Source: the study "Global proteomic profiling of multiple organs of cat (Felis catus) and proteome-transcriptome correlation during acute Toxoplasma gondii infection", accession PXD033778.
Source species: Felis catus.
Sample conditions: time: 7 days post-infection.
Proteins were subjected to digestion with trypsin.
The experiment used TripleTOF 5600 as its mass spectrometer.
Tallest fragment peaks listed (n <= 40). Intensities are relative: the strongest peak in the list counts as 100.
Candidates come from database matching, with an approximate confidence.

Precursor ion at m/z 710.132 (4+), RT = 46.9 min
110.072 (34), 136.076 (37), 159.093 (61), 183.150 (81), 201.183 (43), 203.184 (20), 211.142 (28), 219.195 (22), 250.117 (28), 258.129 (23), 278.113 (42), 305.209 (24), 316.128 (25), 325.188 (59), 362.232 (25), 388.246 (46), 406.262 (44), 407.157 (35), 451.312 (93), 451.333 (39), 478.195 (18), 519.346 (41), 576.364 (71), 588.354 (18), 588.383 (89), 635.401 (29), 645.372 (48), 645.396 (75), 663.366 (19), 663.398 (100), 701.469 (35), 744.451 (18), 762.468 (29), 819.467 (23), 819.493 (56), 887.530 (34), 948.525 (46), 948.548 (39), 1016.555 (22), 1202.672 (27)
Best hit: (itraq8)-TLGSVGEPINYEAWEWLHK(itraq8)
Certainty: very strong, 99%
Calculated mass: 2836.5009 Da | Bond coverage: 12 of 18 | Taxon: Felis catus | Precursor neutral mass: 2836.499 Da
Fragment matches: 663.398 b4+ | 451.312 y1+ | 588.383 y2+ | 645.396 b4-H2O+ | 576.364 b3+ | 159.093 imm. W | 325.188 int(PIN) | 819.493 b6+ | 948.525 b7+ | 406.262 b1+ | 278.113 int(NY) | 519.346 b2+ | 136.076 imm. Y | 701.469 y3+ | 407.157 int(NYE) | 887.530 y4+ | 110.072 imm. H | 762.468 b5+ | 635.401 a4+ | 1202.672 y6+ | 316.128 int(WE) | 478.195 int(NYEA) | 744.451 b5-H2O+